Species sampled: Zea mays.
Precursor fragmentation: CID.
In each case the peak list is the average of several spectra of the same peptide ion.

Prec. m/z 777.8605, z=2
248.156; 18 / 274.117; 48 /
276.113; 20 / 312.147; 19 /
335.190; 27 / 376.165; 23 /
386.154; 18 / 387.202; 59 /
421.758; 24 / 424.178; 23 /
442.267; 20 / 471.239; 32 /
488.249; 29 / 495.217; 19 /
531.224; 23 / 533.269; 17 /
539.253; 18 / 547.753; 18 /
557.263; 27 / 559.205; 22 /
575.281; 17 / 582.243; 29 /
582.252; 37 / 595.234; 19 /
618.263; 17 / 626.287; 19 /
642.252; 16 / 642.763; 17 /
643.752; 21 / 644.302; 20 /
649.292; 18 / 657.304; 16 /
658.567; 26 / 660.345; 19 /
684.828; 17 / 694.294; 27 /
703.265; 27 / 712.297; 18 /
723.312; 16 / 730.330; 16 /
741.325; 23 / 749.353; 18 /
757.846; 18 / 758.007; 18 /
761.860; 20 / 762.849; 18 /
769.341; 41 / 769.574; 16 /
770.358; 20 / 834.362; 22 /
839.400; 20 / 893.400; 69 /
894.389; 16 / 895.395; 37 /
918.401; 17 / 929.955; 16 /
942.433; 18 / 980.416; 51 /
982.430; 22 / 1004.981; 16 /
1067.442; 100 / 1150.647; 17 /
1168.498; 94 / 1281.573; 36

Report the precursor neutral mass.
Computed: 1553.706 Da. Method: (m/z − 1.00728) × 2.

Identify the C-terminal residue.
Lysine, symbol K.

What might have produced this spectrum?
LC[+57.0215]LTSSPDVSC[+57.0215]STK (confidence 0.99)

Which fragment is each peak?
y2 (248.156); y3 (335.190); y4 (495.217); y5 (582.252); y8 (893.400); y9 (980.416); y10 (1067.442); y11 (1168.498); y12 (1281.573); b2 (274.117); b3 (387.202); b4 (488.249); b5 (575.281); y13-H2O^2+ (712.297); b5-H2O (557.263); b6-H2O (644.302); b7-H2O (741.325); p-NH3^2+ (769.341); internal-TSS (276.113); internal-PDV (312.147); internal-PDVSC[+57.0215] (559.205); y8 iso1 (894.389)

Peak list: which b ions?
b2, b3, b4 and b5.

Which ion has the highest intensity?
Ion y10 is the peak at m/z 1067.442: the last 10 residues (SSPDVSCSTK), charge 1+.

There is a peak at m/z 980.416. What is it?
mz=980.416; ion=y9; description=the last 9 residues (SPDVSCSTK), charge 1+

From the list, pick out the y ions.
y2, y3, y4, y5, y8, y9, y10, y11 and y12.